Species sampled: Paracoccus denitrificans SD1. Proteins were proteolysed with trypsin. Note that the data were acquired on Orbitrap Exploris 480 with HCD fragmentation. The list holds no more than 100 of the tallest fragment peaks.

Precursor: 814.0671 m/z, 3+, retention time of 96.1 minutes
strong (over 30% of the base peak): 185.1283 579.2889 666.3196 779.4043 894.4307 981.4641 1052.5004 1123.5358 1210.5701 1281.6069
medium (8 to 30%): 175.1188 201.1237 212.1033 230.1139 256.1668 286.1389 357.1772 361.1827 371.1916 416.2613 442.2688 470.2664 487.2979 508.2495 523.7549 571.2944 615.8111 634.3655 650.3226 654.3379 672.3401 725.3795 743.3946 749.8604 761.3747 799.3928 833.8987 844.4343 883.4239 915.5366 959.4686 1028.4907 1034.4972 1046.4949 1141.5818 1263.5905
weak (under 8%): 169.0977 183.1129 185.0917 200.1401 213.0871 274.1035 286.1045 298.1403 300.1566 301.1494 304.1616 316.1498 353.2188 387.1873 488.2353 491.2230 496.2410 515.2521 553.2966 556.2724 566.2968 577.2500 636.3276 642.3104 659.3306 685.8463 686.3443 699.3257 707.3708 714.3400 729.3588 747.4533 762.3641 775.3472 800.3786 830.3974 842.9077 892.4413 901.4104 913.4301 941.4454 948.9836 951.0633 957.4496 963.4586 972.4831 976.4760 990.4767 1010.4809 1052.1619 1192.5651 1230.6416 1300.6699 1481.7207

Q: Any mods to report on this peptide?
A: The answer is no.

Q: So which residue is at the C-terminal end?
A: Arginine, symbol R.

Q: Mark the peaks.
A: 175.12 y1 | 183.11 internal VT-H2O | 185.13 b2 | 201.12 internal VT | 212.10 internal ASA-H2O | 230.11 internal ASA | 256.17 b3 | 274.10 internal ASD | 286.14 internal ADV | 298.14 internal DVT-H2O | 300.16 internal LAD | 301.15 internal ASAA | 304.16 y2 | 316.15 internal DVT | 361.18 y3 | 371.19 b4 | 387.19 internal ADVT | 491.22 y4-NH3 | 508.25 y4 | 553.30 b6-H2O | 579.29 y5 | 666.32 y6 | 725.38 b8-H2O | 743.39 b8 | 779.40 y7 | 844.43 b9 | 894.43 y8 | 959.47 b10 | 963.46 y9-H2O | 981.46 y9 | 1028.49 b11-H2O | 1034.50 y10-H2O | 1046.49 b11 | 1052.50 y10 | 1123.54 y11 | 1141.58 b12-H2O | 1192.57 y12-H2O | 1210.57 y12 | 1263.59 y13-H2O | 1281.61 y13 | 1481.72 y15

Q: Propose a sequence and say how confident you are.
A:
#1 ALADVTTATDSIASAASDISAFGER (very strong)

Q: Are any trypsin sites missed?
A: None were missed.